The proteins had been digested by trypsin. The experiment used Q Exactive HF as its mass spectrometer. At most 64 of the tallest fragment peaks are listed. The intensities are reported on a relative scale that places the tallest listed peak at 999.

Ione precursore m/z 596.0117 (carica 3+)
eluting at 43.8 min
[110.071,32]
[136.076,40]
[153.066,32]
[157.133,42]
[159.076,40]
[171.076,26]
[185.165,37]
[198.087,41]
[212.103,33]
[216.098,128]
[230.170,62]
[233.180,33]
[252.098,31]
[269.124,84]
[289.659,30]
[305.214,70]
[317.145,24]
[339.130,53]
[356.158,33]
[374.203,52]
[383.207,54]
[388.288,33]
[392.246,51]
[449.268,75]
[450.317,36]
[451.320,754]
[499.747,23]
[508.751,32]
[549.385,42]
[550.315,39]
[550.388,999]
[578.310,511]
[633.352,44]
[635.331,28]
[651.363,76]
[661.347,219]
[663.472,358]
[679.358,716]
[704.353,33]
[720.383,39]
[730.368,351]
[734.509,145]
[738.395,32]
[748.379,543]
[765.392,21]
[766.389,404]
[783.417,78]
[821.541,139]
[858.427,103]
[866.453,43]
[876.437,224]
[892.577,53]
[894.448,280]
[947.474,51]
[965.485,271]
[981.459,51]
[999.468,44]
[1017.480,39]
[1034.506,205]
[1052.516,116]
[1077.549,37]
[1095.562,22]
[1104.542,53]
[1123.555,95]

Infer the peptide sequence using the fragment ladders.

The precursor appears at m/z 596.0117 with charge 3+; its neutral mass is 1785.013 Da.

The y-ion series, read from the C-terminus, with a start of 19.018 (water plus a proton):
y1 451.320: +432.302 = K(+304.21)
y2 550.388: +99.068 = V
y3 663.472: +113.084 = L/I
y4 734.509: +71.037 = A
y5 821.541: +87.032 = S
y6 892.577: +71.036 = A
Last y ion to whole peptide (MH+): 893.44 = an unresolved gap

b ions in order from the N-terminus, measured from a proton (1.007):
b1 392.246: +391.239 = S with the terminal +304.21
b2 449.268: +57.022 = G
b3 578.310: +129.042 = E
b4 679.358: +101.048 = T
b5 766.389: +87.031 = S
b6 894.448: +128.059 = Q
b7 965.485: +71.037 = A
b8 1052.516: +87.031 = S
b9 1123.555: +71.039 = A
From the final b ion to the full peptide (MH+, water subtracted): 644.45 = an unresolved gap

For the matched peptide, [TMTpro]-SGETSQASAIVK[TMTpro], the calculated mass is 1785.013 Da. These steps cannot tell L from I.

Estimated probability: 0.99
Peak annotations: 159.08 internal AS, 198.09 internal SQ-H2O, 216.10 internal SQ, 305.21 tag ion, 317.15 internal TSQ, 392.25 b1, 449.27 b2, 451.32 y1, 550.32 a3, 550.39 y2, 578.31 b3, 651.36 a4, 661.35 b4-H2O, 663.47 y3, 679.36 b4, 734.51 y4, 738.40 a5, 748.38 b5-H2O, 766.39 b5, 821.54 y5, 866.45 a6, 876.44 b6-H2O, 892.58 y6, 894.45 b6, 947.47 b7-H2O, 965.49 b7, 1034.51 b8-H2O, 1052.52 b8, 1095.56 a9, 1123.56 b9